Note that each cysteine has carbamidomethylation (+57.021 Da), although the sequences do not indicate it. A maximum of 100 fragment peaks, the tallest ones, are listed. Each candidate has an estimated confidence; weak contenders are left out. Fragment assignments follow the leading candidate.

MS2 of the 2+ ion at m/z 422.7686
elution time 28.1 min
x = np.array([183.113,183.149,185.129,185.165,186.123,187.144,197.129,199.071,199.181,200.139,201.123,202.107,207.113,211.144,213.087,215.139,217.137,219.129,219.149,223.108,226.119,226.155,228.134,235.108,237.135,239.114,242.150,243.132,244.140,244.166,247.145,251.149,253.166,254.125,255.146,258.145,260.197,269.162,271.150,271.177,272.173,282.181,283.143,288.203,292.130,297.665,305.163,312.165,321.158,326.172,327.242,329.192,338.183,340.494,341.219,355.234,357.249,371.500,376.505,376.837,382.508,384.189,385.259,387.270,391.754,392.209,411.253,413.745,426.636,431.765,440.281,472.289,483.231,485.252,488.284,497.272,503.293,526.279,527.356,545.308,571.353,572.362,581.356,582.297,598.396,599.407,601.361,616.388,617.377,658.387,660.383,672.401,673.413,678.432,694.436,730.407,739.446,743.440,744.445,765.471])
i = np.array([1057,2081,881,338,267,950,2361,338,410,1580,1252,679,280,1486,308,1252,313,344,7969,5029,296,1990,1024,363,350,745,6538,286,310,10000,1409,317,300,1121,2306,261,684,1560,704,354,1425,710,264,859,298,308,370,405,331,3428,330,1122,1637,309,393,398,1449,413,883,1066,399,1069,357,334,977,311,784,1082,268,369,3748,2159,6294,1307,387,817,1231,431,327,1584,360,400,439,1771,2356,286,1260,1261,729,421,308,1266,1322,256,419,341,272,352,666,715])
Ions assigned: 244.166 [y2] | 357.249 [y3] | 527.356 [y5] | 598.396 [y6] | 247.145 [b2] | 488.284 [b5] | 226.155 [y2-H2O] | 219.149 [a2] | 242.150 [VAA internal] | 341.219 [VAAV internal] | 355.234 [AAVL internal]
First choice: FVAAVLPK
Reliability: 0.85
Lower-ranked matches: none of these, 0.15
Formula: C42H69N9O9; Matched intensity: 29%; Cleavages seen: 4 of 7; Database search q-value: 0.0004; Termini: one end was not made by the enzyme; Residues the ladder does not order: F1-V2, A4-V5, P7-K8

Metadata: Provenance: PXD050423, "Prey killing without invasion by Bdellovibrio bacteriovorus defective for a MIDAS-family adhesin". Sample conditions: organism: Escherichia coli prey with Bdellovibrio bacteriovorus predator; strain: B. bacteriovorus HD100 Δbd0875 on E. coli S17-1; material: empty bdelloplasts enriched by Percoll gradient; genotype: predator deletion of bd0875 (MIDAS adhesin). Proteolysis was carried out with trypsin. The peptide ions were fragmented by HCD; the mass spectrometer was Q Exactive.